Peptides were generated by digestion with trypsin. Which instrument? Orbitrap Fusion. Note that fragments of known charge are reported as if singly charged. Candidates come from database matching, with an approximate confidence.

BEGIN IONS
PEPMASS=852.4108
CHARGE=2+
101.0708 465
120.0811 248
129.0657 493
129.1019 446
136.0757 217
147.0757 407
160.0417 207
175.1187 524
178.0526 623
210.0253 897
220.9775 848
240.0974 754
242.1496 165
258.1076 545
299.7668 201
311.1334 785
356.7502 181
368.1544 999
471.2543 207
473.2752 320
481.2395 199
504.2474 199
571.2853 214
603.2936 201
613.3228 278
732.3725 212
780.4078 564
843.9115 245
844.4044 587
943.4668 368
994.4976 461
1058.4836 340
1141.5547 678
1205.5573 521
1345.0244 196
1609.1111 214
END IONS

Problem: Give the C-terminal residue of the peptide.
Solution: R = arginine.

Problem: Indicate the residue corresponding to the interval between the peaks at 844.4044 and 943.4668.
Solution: The peaks are 99.0624 apart, matching valine (V) with residue mass 99.0684.

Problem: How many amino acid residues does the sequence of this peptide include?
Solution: Number of residues: 15.

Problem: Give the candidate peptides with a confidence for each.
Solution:
1) EQAGLFDVSHM[Oxidation]GQIR 99%

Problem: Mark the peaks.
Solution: imm. Q = 101.0708 | imm. F = 120.0811 | AG internal = 129.0657 | y1 = 175.1187 | b2-H2O = 240.0974 | QI internal = 242.1496 | b2 = 258.1076 | b3-H2O = 311.1334 | b4-H2O = 368.1544 | y4 = 473.2752 | b5-H2O = 481.2395 | y10-CH4SO^2 = 571.2853 | y10^2 = 603.2936 | y7-CH4SO = 780.4078 | prec-NH3^2 = 843.9115 | y7 = 844.4044 | y8 = 943.4668 | y9-CH4SO = 994.4976 | y9 = 1058.4836 | y10 = 1205.5573

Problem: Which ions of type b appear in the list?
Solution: b2.

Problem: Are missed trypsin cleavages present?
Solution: Missed cleavages: none.

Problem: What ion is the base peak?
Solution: m/z 368.1544 is assigned as b4-H2O, that is, the first 4 residues (EQAG), charge 1+ after loss of water.